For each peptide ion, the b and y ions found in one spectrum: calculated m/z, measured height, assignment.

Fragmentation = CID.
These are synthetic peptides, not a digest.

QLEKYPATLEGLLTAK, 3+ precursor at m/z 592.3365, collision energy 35
216.644	1	y4^2+
218.150	3	y2
242.150	4	b2
250.147	1	b4^2+
319.198	19	y3
366.219	3	y7^2+
371.193	6	b3
380.205	1	b6^2+
415.724	5	b7^2+
422.761	21	y8^2+
432.282	19	y4
466.248	8	b8^2+
473.284	19	y9^2+
499.287	3	b4
508.803	6	y10^2+
522.790	12	b9^2+
545.366	14	y5
557.329	28	y11^2+
602.387	99	y6
615.822	4	b11^2+
638.861	6	y12^2+
662.351	5	b5
672.364	12	b12^2+
702.909	7	y13^2+
728.906	12	b13^2+
731.430	100	y7
759.404	7	b6
767.430	41	y14^2+
814.948	13	b15^2+
823.972	10	y15^2+
830.441	9	b7
844.514	26	y8
931.488	5	b8
945.562	17	y9
1016.599	3	y10
1044.572	1	b9
1113.651	1	y11
1173.615	1	b10
1230.636	1	b11
1276.715	1	y12

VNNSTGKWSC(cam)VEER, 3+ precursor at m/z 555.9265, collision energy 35
175.119	2	y1
214.119	10	b2
217.106	1	y3^2+
266.640	1	y4^2+
304.162	2	y2
328.162	4	b3
346.655	2	y5^2+
351.182	1	b7^2+
390.171	3	y6^2+
415.194	4	b4
433.204	12	y3
444.222	2	b8^2+
483.211	5	y7^2+
487.738	3	b9^2+
516.241	3	b5
532.273	17	y4
547.258	17	y8^2+
567.753	1	b10^2+
573.263	1	b6
575.769	18	y9^2+
617.288	5	b11^2+
626.293	35	y10^2+
669.809	41	y11^2+
681.809	2	b12^2+
692.303	9	y5
701.358	3	b7
726.830	100	y12^2+
746.330	3	b13^2+
779.335	5	y6
783.852	24	y13^2+
887.437	1	b8
965.415	3	y7
974.469	1	b9
1134.500	1	b10
1150.531	1	y9
1233.568	1	b11
1251.579	1	y10

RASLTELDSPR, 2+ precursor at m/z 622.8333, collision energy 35
175.119	1	y1
228.146	1	b2
265.158	1	b5^2+
272.172	3	y2
294.161	1	y5^2+
315.178	1	b3
358.682	1	y6^2+
359.204	66	y3
386.222	1	b7^2+
409.206	1	y7^2+
428.262	1	b4
443.735	1	b8^2+
474.231	1	y4
487.251	1	b9^2+
509.264	1	y9^2+
529.309	4	b5
587.315	11	y5
658.352	14	b6
716.357	1	y6
771.436	3	b7
817.405	2	y7
886.463	100	b8
930.489	1	y8
973.495	9	b9
1017.521	2	y9
1070.548	3	b10
1088.558	6	y10

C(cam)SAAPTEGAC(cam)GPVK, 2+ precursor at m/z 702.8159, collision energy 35
246.181	1	y2
248.070	3	b2
319.107	22	b3
343.234	1	y3
390.144	22	b4
400.255	3	y4
409.197	1	y8^2+
459.721	1	y9^2+
487.197	1	b5
508.247	6	y10^2+
543.766	3	y11^2+
560.286	3	y5
579.285	1	y12^2+
588.245	1	b6
622.801	1	y13^2+
631.323	1	y6
688.345	8	y7
717.287	2	b7
774.309	1	b8
817.387	2	y8
845.346	2	b9
918.435	2	y9
1005.376	2	b10
1015.488	100	y10
1062.398	1	b11
1086.525	14	y11
1157.562	7	y12
1159.451	1	b12
1244.594	1	y13
1258.519	3	b13

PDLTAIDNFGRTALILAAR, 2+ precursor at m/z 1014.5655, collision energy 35
317.193	2	y3
326.171	2	b3
427.219	2	b4
430.277	7	y4
498.256	5	b5
521.330	1	y10^2+
543.361	6	y5
594.864	5	y11^2+
611.340	5	b6
651.886	100	y12^2+
656.445	6	y6
686.846	9	b13^2+
709.399	10	y13^2+
726.367	10	b7
727.482	13	y7
743.388	10	b14^2+
799.930	6	b15^2+
801.460	7	y15^2+
828.530	15	y8
840.410	3	b8
851.984	7	y16^2+
856.473	4	b16^2+
927.510	4	b18^2+
966.039	4	y18^2+
984.631	15	y9
987.478	16	b9
1041.653	3	y10
1044.500	1	b10
1188.721	2	y11
1200.601	4	b11
1301.648	2	b12
1302.764	14	y12
1372.686	3	b13
1417.791	2	y13
1485.770	4	b14
1530.875	1	y14
1598.854	7	b15
1601.912	1	y15
1702.960	1	y16
1711.938	2	b16
1782.975	2	b17
1854.012	7	b18

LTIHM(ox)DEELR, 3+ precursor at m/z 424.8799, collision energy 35
175.119	1	y1
209.126	1	y3^2+
215.139	14	b2
233.145	1	b4^2+
288.203	8	y2
306.662	1	b5^2+
328.223	1	b3
331.161	1	y5^2+
364.176	5	b6^2+
404.679	5	y6^2+
417.246	7	y3
428.697	1	b7^2+
465.282	1	b4
473.208	14	y7^2+
493.218	3	b8^2+
529.750	100	y8^2+
546.288	4	y4
549.760	1	b9^2+
580.274	77	y9^2+
612.317	1	b5
661.315	2	y5
727.344	1	b6
808.351	2	y6
856.387	1	b7
945.409	1	y7
985.430	1	b8